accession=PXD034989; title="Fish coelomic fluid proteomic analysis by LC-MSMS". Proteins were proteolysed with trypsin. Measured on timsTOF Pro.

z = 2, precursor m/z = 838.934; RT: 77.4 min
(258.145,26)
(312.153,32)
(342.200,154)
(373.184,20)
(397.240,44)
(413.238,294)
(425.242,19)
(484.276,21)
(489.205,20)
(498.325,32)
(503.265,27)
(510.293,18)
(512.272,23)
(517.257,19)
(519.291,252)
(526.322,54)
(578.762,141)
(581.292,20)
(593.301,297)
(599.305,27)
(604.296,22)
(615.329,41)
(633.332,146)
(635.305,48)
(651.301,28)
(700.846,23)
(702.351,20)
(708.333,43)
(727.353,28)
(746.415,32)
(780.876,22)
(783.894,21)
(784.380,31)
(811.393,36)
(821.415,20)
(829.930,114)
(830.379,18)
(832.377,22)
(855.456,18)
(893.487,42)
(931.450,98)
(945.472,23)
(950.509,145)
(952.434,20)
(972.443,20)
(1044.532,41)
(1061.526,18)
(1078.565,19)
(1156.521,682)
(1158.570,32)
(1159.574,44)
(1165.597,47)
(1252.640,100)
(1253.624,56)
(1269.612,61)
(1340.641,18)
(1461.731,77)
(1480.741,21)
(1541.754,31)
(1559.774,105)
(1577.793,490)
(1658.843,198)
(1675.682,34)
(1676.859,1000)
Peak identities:
519.291  y4
633.332  y5 +N
746.415  y6 +L
893.487  y7 +F
950.509  y8 +G
1078.565  y9 +Q
1165.597  y10 +S
1252.640  y11 +S
1480.741  y13 +DL
1577.793  y14 +P
312.153  b3 +VPD
425.242  b4 +L
512.272  b5 +S
599.305  b6 +S
727.353  b7 +Q
784.380  b8 +G
931.450  b9 +F
1044.532  b10 +L
1158.570  b11 +N
258.145  y2-NH3
1061.526  y9-NH3
1559.774  y14-H2O
780.876  y14-NH3(2+)
581.292  b6-H2O
484.276  a5
829.930  p-H2O(2+)
1676.859  p
373.184  int PFQ
1159.574  b11+i
Best match: VPDLSSQGFLNPFQK
Certainty: near certain
Elemental formula: C77H117N19O23 | Matched intensity: 53% | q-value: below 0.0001 | Neutral mass: 1675.853 Da | Residues the ladder does not order: P12-K15